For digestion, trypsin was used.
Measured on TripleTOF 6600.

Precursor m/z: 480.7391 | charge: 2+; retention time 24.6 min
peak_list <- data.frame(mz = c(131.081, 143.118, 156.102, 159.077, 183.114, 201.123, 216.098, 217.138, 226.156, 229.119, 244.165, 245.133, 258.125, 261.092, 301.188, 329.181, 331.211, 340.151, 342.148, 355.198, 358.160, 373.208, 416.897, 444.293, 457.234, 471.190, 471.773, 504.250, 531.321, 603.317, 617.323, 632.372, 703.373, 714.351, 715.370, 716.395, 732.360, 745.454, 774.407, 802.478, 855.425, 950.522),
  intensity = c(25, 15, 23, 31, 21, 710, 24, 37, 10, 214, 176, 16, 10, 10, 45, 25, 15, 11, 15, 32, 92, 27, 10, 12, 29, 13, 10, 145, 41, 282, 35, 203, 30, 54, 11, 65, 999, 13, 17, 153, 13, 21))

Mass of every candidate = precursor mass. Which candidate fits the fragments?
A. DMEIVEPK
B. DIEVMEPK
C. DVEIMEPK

B.

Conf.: 99%
Fragment ions: a2 201.123; y2-H2O 226.156; b2 229.119; y2 244.165; int ME 261.092; b3-H2O 340.151; y3-H2O 355.198; b3 358.160; y3 373.208; b4 457.234; y4 504.250; y5 603.317; y6-H2O 714.351; y6 732.360